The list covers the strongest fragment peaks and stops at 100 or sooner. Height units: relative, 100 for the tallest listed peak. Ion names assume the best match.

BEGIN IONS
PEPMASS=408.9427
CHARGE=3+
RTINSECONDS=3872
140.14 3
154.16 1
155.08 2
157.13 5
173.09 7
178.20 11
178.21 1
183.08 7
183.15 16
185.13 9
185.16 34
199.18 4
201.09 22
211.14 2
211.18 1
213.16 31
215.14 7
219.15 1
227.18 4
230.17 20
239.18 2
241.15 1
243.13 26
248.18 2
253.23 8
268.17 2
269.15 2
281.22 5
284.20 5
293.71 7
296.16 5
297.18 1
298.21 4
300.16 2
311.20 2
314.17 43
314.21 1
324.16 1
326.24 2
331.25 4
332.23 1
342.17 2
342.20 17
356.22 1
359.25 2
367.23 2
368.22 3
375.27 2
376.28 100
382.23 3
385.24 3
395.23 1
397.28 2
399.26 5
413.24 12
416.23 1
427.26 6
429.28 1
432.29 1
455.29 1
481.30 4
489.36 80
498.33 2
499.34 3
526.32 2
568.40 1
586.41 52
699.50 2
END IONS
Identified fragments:
* 157.13 = internal-AL-CO
* 173.09 = internal-EA-CO
* 183.08 = internal-EA-H2O
* 183.15 = internal-LP-CO
* 185.13 = internal-AL
* 185.16 = a2
* 199.18 = internal-LL-CO
* 201.09 = internal-EA
* 211.14 = internal-LP
* 213.16 = b2
* 215.14 = internal-LE-CO
* 227.18 = internal-LL
* 230.17 = tag ion
* 243.13 = internal-LE
* 293.71 = y3++
* 296.16 = internal-LEA-H2O
* 298.21 = internal-ALL
* 314.17 = internal-LEA
* 314.21 = a3
* 342.20 = b3
* 359.25 = y1-NH3
* 376.28 = y1
* 385.24 = a4
* 395.23 = b4-H2O
* 413.24 = b4
* 427.26 = internal-LEAL
* 489.36 = y2
* 498.33 = a5
* 526.32 = b5
* 568.40 = y3-H2O
* 586.41 = y3
* 699.50 = y4
Best hit: VLEALLPLK[+229.1629] (prob. 99%)
Modified residues: a TMT 6/10/11-plex tag on K9 | Chemical formula: C56[13C]4H106N11[15N]O14 | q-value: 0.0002 | Organism: Mus musculus | Observed mass: 1223.806 Da | Order not fixed by the main ion series: V1-L2

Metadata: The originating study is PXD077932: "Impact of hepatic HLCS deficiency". The sample derives from Mus musculus. The sample: run type: fraction series; material: liver; genotype: Hlcs floxed; time: 24 h fasted; tmt mix: eGFP-injected control and iCre-injected Hlcs liver knockout; fraction: 11. The digestion used trypsin. The spectra come from Orbitrap Fusion Lumos, and fragmentation was by HCD.